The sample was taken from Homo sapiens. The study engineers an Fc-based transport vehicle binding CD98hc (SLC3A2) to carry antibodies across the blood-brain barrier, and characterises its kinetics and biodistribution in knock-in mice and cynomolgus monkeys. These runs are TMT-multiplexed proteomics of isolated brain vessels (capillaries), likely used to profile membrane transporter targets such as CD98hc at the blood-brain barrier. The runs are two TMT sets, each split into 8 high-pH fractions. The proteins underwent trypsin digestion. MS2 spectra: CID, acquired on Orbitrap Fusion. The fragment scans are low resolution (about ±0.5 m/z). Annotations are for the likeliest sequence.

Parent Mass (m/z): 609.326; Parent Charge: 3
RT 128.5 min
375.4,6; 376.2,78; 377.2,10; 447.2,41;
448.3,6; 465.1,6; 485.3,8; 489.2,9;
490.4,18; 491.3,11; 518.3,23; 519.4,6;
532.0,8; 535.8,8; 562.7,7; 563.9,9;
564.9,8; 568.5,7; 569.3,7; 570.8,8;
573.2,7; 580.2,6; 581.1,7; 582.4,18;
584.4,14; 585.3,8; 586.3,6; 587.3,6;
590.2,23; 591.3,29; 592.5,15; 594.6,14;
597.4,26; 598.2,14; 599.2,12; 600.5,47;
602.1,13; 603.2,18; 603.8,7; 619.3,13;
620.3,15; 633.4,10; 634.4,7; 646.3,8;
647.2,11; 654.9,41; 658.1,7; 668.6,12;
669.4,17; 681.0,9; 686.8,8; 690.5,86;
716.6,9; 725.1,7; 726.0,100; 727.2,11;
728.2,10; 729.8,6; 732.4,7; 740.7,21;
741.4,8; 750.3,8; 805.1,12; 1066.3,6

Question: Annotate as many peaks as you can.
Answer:
  376.2 y(1)
  377.2 y(1) isotope
  447.2 y(2)
  448.3 y(2) isotope
  465.1 b(4)
  489.2 b(9)-H2O++
  518.3 y(3)
  519.4 y(3) isotope
  573.2 y(9)++
  580.2 b(5)
  590.2 b(11)++
  647.2 y(4)
  654.9 b(12)++
  690.5 b(13)++
  726.0 b(14)++
  1066.3 b(10)

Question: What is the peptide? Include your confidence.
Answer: {"FFVADTANEALEAAK(+229.16)": 0.99}

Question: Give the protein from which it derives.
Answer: Succinate--CoA ligase [GDP-forming] subunit beta, mitochondrial (SUCLG2, Q96I99), residues 59 to 73.

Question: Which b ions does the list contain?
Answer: b4, b5, b10, b11, b12, b13 and b14.

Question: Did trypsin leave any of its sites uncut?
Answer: It has none.

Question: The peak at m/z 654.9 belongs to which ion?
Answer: The peak at m/z 654.9 comes from b(12)++, that is, the first 12 residues (FFVADTANEALE), charge 2+.